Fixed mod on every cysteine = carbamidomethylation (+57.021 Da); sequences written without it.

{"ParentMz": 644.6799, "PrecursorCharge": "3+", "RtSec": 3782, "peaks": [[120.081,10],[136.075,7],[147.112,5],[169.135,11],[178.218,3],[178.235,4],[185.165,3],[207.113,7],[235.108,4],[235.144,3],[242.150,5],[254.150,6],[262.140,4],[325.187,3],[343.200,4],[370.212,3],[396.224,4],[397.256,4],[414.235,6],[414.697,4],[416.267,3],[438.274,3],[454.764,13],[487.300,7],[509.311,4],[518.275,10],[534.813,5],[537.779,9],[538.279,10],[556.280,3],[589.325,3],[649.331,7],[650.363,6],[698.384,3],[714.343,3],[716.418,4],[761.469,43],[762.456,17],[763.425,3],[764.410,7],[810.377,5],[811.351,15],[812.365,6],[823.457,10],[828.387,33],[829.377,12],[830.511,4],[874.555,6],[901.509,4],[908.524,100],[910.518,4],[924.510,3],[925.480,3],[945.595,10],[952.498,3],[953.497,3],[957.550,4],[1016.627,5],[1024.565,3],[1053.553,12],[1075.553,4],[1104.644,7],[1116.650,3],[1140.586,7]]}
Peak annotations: 147.112 [y1] | 397.256 [y3] | 698.384 [y6] | 908.524 [y8] | 454.764 [y8++] | 1104.644 [y10] | 242.150 [b3] | 370.212 [b4] | 714.343 [b8] | 828.387 [b9] | 810.377 [b9-H2O] | 649.331 [int(PLDSVH)]
Likeliest peptide: AGLQDASANPVPLDSVHIK, confident, 99%
Formula: C84H138N24O28
Mass error: +3.4 ppm
Intensity explained: 36%
Bonds covered: 8 of 18
Protein match: Protein mono-ADP-ribosyltransferase PARP4 (Parp4, E9PYK3)
Protein's organism: Mus musculus
Residues the ladder does not order: A1-L3, D5-A8, P10-V11, P12-L13, D14-V16, H17-I18

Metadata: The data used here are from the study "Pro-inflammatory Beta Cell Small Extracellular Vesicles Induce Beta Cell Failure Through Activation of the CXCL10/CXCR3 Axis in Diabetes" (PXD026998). The sample was prepared from Mus musculus. Sample conditions: strain: MIN6; material: small extracellular vesicles from beta cells. Proteins were subjected to digestion with trypsin. Fragmentation was carried out by HCD, with Orbitrap Fusion Lumos as the instrument.